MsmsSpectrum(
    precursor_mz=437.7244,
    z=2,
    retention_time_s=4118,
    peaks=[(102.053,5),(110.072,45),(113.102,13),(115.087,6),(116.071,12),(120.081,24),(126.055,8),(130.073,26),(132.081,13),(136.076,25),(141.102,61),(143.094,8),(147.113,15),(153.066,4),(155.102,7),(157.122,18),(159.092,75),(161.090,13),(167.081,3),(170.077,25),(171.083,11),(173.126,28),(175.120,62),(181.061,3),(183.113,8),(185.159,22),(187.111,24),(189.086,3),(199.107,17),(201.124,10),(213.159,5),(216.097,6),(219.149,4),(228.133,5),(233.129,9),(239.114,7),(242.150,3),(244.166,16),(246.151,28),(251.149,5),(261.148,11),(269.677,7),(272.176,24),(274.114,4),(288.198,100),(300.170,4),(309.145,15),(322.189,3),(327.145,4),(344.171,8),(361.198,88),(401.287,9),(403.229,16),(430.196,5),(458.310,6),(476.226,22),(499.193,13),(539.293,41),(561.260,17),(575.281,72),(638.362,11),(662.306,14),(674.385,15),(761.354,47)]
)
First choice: IWGDDLR - strong, 95%
Modifications: none; Precursor error: -0.3 ppm; Share of listed intensity explained: 32%; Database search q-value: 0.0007; Neutral mass: 873.434 Da
Assigned peaks:
m/z 159.092: immonium W
m/z 175.120: y1
m/z 272.176: a2
m/z 288.198: y2
m/z 300.170: b2
m/z 403.229: y3
m/z 575.281: y5
m/z 761.354: y6

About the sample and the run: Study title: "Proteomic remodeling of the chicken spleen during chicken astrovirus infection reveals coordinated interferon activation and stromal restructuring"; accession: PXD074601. Sample species: Gallus gallus. The protein sample was treated with trypsin for digestion. The peptides were measured on Q Exactive.